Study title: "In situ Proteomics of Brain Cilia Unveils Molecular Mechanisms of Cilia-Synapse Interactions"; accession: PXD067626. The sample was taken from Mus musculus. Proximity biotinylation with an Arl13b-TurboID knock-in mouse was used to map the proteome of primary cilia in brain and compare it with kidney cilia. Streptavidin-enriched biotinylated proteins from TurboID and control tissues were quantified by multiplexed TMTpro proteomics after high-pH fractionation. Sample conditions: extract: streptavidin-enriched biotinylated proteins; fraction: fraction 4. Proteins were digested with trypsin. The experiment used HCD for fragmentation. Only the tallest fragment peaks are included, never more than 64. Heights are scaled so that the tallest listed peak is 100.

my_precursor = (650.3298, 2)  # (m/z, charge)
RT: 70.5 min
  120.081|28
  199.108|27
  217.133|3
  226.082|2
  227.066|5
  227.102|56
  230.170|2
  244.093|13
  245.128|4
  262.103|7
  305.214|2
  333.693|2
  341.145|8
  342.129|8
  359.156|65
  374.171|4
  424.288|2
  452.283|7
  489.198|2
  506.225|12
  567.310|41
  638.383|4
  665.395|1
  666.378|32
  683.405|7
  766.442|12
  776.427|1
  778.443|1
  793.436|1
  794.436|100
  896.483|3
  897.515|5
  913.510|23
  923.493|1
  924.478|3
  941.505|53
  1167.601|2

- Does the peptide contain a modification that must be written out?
  Affirmative: a TMTpro tag on the N-terminus.

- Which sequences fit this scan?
  (tmtpro)-FDVQFPEN
Estimated probability: 0.99

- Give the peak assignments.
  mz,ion
262.103,y2 +EN
359.156,y3 +P
506.225,y4 +F
452.283,b1 +(tmtpro)-F
567.310,b2 +D
666.378,b3 +V
794.436,b4 +Q
941.505,b5 +F
1167.601,b7 +PE
244.093,y2-H2O
341.145,y3-H2O
342.129,y3-NH3
489.198,y4-NH3
776.427,b4-H2O
923.493,b5-H2O
924.478,b5-NH3
424.288,a1
638.383,a3
766.442,a4
913.510,a5
199.108,int PE-CO
217.133,int FP-CO
227.102,int PE
245.128,int FP
374.171,int FPE
120.081,imm F
305.214,whole tag

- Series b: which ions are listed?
  b1, b2, b3, b4, b5 and b7.